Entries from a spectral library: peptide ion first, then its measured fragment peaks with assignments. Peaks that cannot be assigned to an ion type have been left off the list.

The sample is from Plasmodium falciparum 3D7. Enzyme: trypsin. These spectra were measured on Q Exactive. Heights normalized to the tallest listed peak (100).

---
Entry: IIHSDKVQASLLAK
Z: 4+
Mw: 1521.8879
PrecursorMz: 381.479
productMz: [110.072, 129.103, 130.087, 131.082, 147.114, 157.134, 159.077, 185.130, 199.182, 200.104, 200.140, 218.151, 223.156, 227.177, 228.136, 244.130, 251.152, 254.151, 269.126, 272.162, 287.136, 314.209, 322.116, 331.236, 340.127, 346.226, 364.236, 385.247, 444.321, 453.212, 468.223, 531.353, 566.296, 602.391, 694.393, 712.438, 713.424, 730.450, 775.450, 829.517, 957.615, 1051.597, 1061.582, 1079.588, 1159.675, 1278.723, 1296.734]
I: [65, 100, 65, 2, 83, 8, 2, 5, 29, 6, 14, 86, 10, 10, 5, 2, 28, 6, 3, 4, 2, 4, 2, 40, 8, 3, 14, 3, 10, 4, 5, 9, 7, 10, 4, 4, 5, 7, 3, 4, 3, 3, 3, 2, 6, 6, 14]
ion: ["immonium H", "y1-18", "y1-17", "int AS-28", "y1", "int LA-28", "int AS", "int LA", "a2", "int QA", "y2-18", "y2", "int IH-28", "b2", "int VQ", "int DK", "int IH", "int ASL-18", "int QAS-18", "int ASL", "int QAS", "y3-17", "int HSD-18", "y3", "int HSD", "b3-18", "b3", "int ASLL", "y4", "int IHSD", "int HSDK", "y5", "b5", "y6", "b6", "y7-18", "y7-17", "y7", "b7-18", "y8", "y9", "a10", "b10-18", "b10", "y11", "y12-18", "y12"]
How sure: 99%